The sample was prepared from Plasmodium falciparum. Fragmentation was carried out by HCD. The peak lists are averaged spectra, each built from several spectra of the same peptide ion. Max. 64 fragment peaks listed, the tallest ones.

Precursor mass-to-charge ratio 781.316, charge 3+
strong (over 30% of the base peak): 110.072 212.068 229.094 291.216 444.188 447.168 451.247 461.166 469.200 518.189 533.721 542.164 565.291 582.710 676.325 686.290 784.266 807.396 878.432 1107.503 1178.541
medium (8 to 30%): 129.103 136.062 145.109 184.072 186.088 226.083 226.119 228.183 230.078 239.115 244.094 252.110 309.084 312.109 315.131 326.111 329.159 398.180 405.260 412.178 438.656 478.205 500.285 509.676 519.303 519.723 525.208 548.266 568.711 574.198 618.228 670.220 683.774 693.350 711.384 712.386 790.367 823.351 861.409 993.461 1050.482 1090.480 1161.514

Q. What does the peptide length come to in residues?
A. It has 18 residues.

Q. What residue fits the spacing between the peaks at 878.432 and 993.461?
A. It works out to 115.029, which fits aspartate (D) (residue mass 115.027).

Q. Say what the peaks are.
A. 291.216 [y1], 451.247 [y2], 565.291 [y3], 693.350 [y4], 807.396 [y5], 878.432 [y6], 993.461 [y7], 1050.482 [y8], 1107.503 [y9], 1178.541 [y10], 312.109 [b1], 542.164 [b3], 670.220 [b4], 784.266 [b5], 461.166 [b6(2+)], 518.189 [b7(2+)], 582.710 [b8(2+)], 618.228 [b9(2+)], 548.266 [y3-NH3], 676.325 [y4-NH3], 790.367 [y5-NH3], 861.409 [y6-NH3], 1090.480 [y9-NH3], 1161.514 [y10-NH3], 329.159 [b2-H3PO4], 444.188 [b3-H3PO4], 686.290 [b5-H3PO4], 823.351 [b6-H3PO4], 412.178 [b6-H3PO4(2+)], 469.200 [b7-H3PO4(2+)], 509.676 [b7-NH3(2+)], 533.721 [b8-H3PO4(2+)], 574.198 [b8-NH3(2+)], 683.774 [b12-H3PO4(2+)], 186.088 [internal AN], 230.078 [internal GGD], 244.094 [internal DQ], 252.110 [internal NH], 315.131 [internal NEA], 110.072 [immonium H], 145.109 [whole tag]

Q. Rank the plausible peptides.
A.
1) (+144.10)-S(+79.97)DDQNHNEAGGDANQNC(+57.02)K(+144.10) | near certain, 99%